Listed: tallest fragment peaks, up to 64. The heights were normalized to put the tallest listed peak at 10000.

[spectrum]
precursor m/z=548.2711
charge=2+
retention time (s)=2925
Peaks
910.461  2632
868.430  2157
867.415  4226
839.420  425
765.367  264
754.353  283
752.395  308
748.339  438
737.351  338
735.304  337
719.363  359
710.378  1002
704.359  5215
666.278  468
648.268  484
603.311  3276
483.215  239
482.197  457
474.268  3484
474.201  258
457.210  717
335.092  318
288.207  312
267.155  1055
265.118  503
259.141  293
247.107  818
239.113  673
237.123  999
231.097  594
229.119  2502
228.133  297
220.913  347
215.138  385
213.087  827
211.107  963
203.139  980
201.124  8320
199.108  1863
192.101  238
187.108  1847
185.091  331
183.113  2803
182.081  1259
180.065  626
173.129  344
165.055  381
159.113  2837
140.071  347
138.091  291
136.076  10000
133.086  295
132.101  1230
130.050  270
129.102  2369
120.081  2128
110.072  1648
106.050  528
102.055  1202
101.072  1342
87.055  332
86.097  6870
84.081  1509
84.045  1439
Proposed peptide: EVYTEGERL [near certain, 99%]
Chemical formula: C47H74N12O18
Precursor error: +3.0 ppm
Explained intensity: 58%
Bonds covered: 6 of 8
From protein: Arf-GAP with Rho-GAP domain, ANK repeat and PH domain-containing protein 1 (ARAP1, Q96P48)
Residues: 819-827
Explained peaks:
136.076,Imm-Y
201.124,a2+
86.097,Imm-L/I
704.359,y6+
867.415,y7+
474.268,y4+
603.311,y5+
229.119,b2+
84.045,Imm-E-H2O
132.101,y1+
102.055,a1+
237.123,internal YT-CO
211.107,b2-H2O+
213.087,internal TE-H2O
247.107,internal YT-H2O
231.097,internal TE
265.118,internal YT
288.207,y2+
474.201,b8-NH3++

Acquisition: The sample analysed here came from Homo sapiens. Experimental condition: extract: MHC class I immunoprecipitated peptides. Proteolytic digestion was not part of the sample preparation. Spectra were acquired on orbitrap.